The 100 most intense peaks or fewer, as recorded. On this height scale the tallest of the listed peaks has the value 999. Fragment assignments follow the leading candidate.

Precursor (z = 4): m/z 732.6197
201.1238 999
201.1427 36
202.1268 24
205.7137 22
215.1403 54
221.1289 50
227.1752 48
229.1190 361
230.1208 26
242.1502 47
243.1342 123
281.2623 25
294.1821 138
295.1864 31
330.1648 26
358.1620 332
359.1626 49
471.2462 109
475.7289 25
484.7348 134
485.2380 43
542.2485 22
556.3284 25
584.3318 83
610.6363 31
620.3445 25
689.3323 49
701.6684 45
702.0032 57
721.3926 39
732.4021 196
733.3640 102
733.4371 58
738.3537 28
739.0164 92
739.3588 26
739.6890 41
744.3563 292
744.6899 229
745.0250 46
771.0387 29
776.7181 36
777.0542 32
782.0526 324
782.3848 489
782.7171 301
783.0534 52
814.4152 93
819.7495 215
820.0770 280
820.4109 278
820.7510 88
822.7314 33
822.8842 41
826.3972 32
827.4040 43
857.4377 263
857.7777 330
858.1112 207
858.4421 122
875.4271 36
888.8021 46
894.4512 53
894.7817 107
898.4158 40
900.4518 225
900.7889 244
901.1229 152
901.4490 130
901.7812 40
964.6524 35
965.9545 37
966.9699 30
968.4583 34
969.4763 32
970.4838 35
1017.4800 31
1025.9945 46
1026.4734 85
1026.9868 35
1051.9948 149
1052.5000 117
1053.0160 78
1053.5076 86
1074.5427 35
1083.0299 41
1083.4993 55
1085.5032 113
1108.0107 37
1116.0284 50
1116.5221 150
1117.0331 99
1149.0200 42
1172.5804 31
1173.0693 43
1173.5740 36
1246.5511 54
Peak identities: a2 at 201.1238, a2 iso1 at 202.1268, internal-LE-CO at 215.1403, internal-LL at 227.1752, b2 at 229.1190, b2 iso1 at 230.1208, internal-IQ at 242.1502, internal-LE at 243.1342, y2 at 294.1821, y2 iso1 at 295.1864, a3 at 330.1648, b3 at 358.1620, b3 iso1 at 359.1626, b4 at 471.2462, y8-H2O 2+ at 475.7289, y8 2+ at 484.7348, y8 2+ iso1 at 485.2380, y9 2+ at 542.2485, b5 at 584.3318, y5 at 689.3323, y18 3+ at 701.6684, y18 3+ iso1 at 702.0032, y19 3+ at 744.3563, y19 3+ iso1 at 744.6899, y19 3+ iso2 at 745.0250, y20 3+ at 782.0526, y20 3+ iso1 at 782.3848, y20 3+ iso2 at 782.7171, y20 3+ iso3 at 783.0534, y21 3+ at 819.7495, y21 3+ iso1 at 820.0770, y21 3+ iso2 at 820.4109, y21 3+ iso3 at 820.7510, y6 at 826.3972, y22 3+ at 857.4377, y22 3+ iso1 at 857.7777, y22 3+ iso2 at 858.1112, y22 3+ iso3 at 858.4421, y23 3+ at 900.4518, y23 3+ iso1 at 900.7889, y23 3+ iso2 at 901.1229, y16 2+ at 965.9545, y8 at 968.4583, y18 2+ at 1051.9948, y18 2+ iso1 at 1052.5000, y9 at 1083.4993, y19 2+ at 1116.0284, y20 2+ at 1172.5804, y10 at 1246.5511
Interpretation: DLELLIQTATRDLAQYDAAHHEEFK [firm, 99%]
Mods: none | Chemical formula: C129H199N35O43 | Monoisotopic mass: 2926.4461 Da | Precursor mass error: +1.2 ppm | Bond coverage: 13 of 24 | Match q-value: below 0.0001 | Protein: Nucleobindin-1 (Nucb1, Q02819) | Protein positions: 152-176 | Measured neutral mass: 2926.450 Da | Residues the ladder does not order: D1-L2, T8-A9, T10-Q15, H21-E23, F24-K25

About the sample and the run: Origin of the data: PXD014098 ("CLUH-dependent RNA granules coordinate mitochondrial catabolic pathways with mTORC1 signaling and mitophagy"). Species: Mus musculus. Sample conditions: material: primary hepatocytes; genotype: liver-specific Cluh knockout. The proteins were cleaved with trypsin. Tandem mass spectra were obtained on Q Exactive by means of HCD fragmentation.